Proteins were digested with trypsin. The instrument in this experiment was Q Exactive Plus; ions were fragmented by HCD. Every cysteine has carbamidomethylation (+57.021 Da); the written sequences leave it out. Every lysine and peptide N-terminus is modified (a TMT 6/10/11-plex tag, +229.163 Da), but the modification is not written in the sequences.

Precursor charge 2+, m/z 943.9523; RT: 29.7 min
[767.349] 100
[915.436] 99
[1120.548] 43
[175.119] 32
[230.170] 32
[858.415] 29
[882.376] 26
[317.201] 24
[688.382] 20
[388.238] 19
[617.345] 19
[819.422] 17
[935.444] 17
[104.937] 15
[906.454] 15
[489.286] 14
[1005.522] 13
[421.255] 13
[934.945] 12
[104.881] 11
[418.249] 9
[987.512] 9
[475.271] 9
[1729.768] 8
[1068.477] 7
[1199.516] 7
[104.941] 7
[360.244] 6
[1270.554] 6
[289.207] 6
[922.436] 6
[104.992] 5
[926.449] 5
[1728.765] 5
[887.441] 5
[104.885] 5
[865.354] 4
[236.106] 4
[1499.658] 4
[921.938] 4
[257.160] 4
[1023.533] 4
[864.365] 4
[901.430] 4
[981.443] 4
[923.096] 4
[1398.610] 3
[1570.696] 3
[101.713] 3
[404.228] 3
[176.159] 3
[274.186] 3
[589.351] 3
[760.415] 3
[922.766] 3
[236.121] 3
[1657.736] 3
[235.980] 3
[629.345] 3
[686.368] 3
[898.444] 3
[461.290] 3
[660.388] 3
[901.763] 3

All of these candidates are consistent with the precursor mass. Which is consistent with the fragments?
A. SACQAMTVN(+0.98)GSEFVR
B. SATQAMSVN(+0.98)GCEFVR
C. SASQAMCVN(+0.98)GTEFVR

It's B: SATQAMSVN(+0.98)GCEFVR. The matched b and y ions number 7 for A, 21 for B and 8 for C.

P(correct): 0.99
Ions assigned:
| m/z | ion |
|---|---|
| 175.119 | y1 |
| 230.170 | cleaved tag |
| 257.160 | y2-NH3 |
| 274.186 | y2 |
| 289.207 | a1 |
| 317.201 | b1 |
| 360.244 | a2 |
| 388.238 | b2 |
| 404.228 | y3-NH3 |
| 421.255 | y3 |
| 461.290 | a3 |
| 489.286 | b3 |
| 589.351 | a4 |
| 617.345 | b4 |
| 660.388 | a5 |
| 688.382 | b5 |
| 767.349 | y6 |
| 819.422 | b6 |
| 864.365 | y7-H2O |
| 865.354 | y7-NH3 |
| 882.376 | y7 |
| 906.454 | b7 |
| 934.945 | parent-H2O^2 |
| 935.444 | parent-NH3^2 |
| 981.443 | y8 |
| 987.512 | b8-H2O |
| 1005.522 | b8 |
| 1068.477 | y9 |
| 1120.548 | b9 |
| 1199.516 | y10 |
| 1270.554 | y11 |
| 1398.610 | y12 |
| 1499.658 | y13 |
| 1570.696 | y14 |